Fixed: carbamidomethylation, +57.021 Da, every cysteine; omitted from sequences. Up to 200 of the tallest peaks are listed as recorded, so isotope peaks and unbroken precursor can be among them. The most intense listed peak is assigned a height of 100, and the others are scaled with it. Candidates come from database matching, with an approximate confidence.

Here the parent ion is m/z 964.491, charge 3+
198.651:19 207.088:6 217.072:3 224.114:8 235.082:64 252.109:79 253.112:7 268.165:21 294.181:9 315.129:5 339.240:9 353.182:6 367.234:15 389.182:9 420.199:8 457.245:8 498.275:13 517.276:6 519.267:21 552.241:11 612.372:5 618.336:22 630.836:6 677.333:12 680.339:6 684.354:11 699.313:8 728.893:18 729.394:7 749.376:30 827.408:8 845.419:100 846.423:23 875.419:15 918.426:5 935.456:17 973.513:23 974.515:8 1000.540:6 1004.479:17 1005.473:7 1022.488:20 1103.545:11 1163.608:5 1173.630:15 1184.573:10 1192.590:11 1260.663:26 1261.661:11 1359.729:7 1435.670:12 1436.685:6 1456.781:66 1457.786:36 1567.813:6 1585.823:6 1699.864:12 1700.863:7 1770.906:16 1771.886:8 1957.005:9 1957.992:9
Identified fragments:
294.181,y2
457.245,y3
677.333,y5
845.419,y7
973.513,y8
1173.630,y10
1260.663,y11
630.836,y11 2+
1359.729,y12
1456.781,y13
728.893,y13 2+
1585.823,y14
1699.864,y15
1770.906,y16
1957.005,y18
252.109,b2
420.199,b4
519.267,b5
618.336,b6
749.376,b7
935.456,b8
1022.488,b9
1192.590,b11
1435.670,b13
1567.813,y14-H2O
235.082,b2-NH3
918.426,b8-NH3
1004.479,b9-H2O
1103.545,b10-H2O
224.114,a2
268.165,internal-PAV
315.129,internal-ANE
339.240,internal-LKP
367.234,internal-PAVV
389.182,internal-PAGY
498.275,internal-PAVVM
612.372,internal-PVSSLK
684.354,internal-PAVVMW
699.313,internal-PAGYYF
253.112,b2 13C
729.394,y13 2+ 13C
846.423,y7 13C
974.515,y8 13C
1005.473,b9-H2O 13C
1261.661,y11 13C
1436.685,b13 13C
1457.786,y13 13C
1700.863,y15 13C
1957.992,y18 13C
Best match: NHPAVVMWSVANEPVSSLKPAGYYFK (prob. 99%)
PTMs: none
Chemical formula: C135H199N33O36S
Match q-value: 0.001
Taxon: Rattus norvegicus
Residues the ladder does not order: N1-H2, P3-A4, S17-L18, P20-A21, G22-Y23, F25-K26

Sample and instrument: Taxonomy: Rattus norvegicus. Sample details: method: nanoLC-MS/MS, data-dependent acquisition, label-free. Proteins were subjected to digestion with trypsin.